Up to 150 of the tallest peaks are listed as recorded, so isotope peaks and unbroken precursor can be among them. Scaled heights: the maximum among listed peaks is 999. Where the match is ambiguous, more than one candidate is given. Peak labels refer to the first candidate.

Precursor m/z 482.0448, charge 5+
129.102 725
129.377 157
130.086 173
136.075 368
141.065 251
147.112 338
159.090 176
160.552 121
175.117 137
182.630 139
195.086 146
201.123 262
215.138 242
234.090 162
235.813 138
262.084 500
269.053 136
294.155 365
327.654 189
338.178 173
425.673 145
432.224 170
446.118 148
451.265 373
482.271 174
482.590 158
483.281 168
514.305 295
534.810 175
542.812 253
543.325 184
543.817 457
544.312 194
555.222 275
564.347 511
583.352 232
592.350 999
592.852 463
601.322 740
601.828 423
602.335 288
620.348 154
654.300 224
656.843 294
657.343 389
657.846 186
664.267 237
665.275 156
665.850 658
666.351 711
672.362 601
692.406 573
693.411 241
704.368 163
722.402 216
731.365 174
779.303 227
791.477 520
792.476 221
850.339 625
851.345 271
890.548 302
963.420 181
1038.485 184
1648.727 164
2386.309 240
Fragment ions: 147.112 y1; 543.817 y9 2+; 601.322 y10 2+; 665.850 y11 2+; 722.402 y12 2+; 850.339 b7; 425.673 b7 2+; 963.420 b8; 129.102 y1-H2O; 130.086 y1-NH3; 534.810 y9-H2O 2+; 656.843 y11-H2O 2+; 657.343 y11-NH3 2+; 136.075 imm. Y; 601.828 y10 2+ isotope; 602.335 y10 2+ 2nd isotope; 657.846 y11-NH3 2+ isotope; 666.351 y11 2+ isotope; 851.345 b7 isotope
Possible sequences: {"ADYHTFDILEDEEVRQGLKK": "90%"}
Modifications: none
Formula: C106H164N28O36
Calculated mass: 2405.1863 Da
Error: +0.5 ppm
Source protein: Glutaredoxin 3 (glrx-3, H2KZJ5)
Location: 284-303
Organism: Caenorhabditis elegans
Neutral mass: 2405.188 Da

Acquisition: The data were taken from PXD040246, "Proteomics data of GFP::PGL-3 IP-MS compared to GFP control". Species sampled: Caenorhabditis elegans. Protein digestion was performed with trypsin. Run on Orbitrap Exploris 480, fragmented with HCD.